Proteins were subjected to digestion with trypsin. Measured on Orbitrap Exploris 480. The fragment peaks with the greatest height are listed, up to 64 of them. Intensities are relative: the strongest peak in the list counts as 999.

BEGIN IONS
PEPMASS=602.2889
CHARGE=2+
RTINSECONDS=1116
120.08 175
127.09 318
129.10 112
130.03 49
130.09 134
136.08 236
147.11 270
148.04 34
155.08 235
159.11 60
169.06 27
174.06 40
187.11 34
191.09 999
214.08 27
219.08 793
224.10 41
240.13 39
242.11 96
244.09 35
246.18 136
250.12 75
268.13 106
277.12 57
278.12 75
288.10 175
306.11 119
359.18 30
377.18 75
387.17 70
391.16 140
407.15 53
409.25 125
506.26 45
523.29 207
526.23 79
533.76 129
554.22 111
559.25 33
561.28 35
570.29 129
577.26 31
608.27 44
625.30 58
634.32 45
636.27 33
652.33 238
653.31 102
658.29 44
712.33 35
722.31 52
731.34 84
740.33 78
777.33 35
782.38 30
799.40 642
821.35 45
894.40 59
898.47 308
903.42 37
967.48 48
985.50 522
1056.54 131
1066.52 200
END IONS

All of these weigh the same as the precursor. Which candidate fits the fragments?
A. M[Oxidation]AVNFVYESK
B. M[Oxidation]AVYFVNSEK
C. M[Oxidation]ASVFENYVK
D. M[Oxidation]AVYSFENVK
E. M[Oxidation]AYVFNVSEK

Choose C, M[Oxidation]ASVFENYVK.

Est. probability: 0.99
Fragment annotation:
immonium F 120.08
y1-H2O 129.10
y1-NH3 130.09
immonium Y 136.08
y1 147.11
b2-CH4SO 155.08
internal SV-CO 159.11
internal SV 187.11
a2 191.09
b2 219.08
b3-CH4SO 242.11
internal EN 244.09
y2 246.18
internal FE 277.12
a3 278.12
b3-H2O 288.10
b3 306.11
internal NYV 377.18
b4-H2O 387.17
internal FEN 391.16
y3 409.25
y4 523.29
internal FENY 554.22
parent-CH4SO 2+ 570.29
y5-H2O 634.32
y5 652.33
b7-CH4SO 731.34
b7-H2O 777.33
y6-NH3 782.38
y6 799.40
b8-CH4SO 894.40
y7 898.47
y8-H2O 967.48
y8 985.50
y9 1056.54